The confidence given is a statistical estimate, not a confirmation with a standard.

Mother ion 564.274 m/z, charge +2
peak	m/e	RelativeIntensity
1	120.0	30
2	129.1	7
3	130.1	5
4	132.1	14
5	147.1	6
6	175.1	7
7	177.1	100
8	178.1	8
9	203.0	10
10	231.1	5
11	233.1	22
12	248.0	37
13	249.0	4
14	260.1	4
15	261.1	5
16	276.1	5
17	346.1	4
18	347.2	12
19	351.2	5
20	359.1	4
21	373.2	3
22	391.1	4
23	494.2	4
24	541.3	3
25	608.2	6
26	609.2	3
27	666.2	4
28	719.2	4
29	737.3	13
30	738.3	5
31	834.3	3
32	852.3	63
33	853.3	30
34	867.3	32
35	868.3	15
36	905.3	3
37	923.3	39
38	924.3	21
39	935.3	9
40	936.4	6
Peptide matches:
- [Carbamidomethyl]-FADENFSLK	0.80
Measured neutral mass: 1126.533 Da
What each peak is: 120.0 is immonium F, 129.1 is y1-H2O, 147.1 is y1, 177.1 is a1, 248.0 is a2, 260.1 is y2, 276.1 is b2, 347.2 is y3, 391.1 is b3, 494.2 is y4, 608.2 is y5, 719.2 is y6-H2O, 737.3 is y6, 738.3 is y6+i, 834.3 is y7-H2O, 852.3 is y7, 853.3 is y7+i, 905.3 is y8-H2O, 923.3 is y8, 924.3 is y8+i

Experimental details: Sampled organism(s): Exaiptasia diaphana. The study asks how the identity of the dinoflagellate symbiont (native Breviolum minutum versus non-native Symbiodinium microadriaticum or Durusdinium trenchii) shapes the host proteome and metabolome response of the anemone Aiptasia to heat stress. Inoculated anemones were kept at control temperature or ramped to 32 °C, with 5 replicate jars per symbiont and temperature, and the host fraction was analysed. Sample conditions: material: host tissue fraction (symbionts removed). The sample was digested using trypsin. The measurements used Orbitrap Fusion Lumos as the mass spectrometer and HCD for fragmentation. Fragment m/z values are accurate only to about 0.5.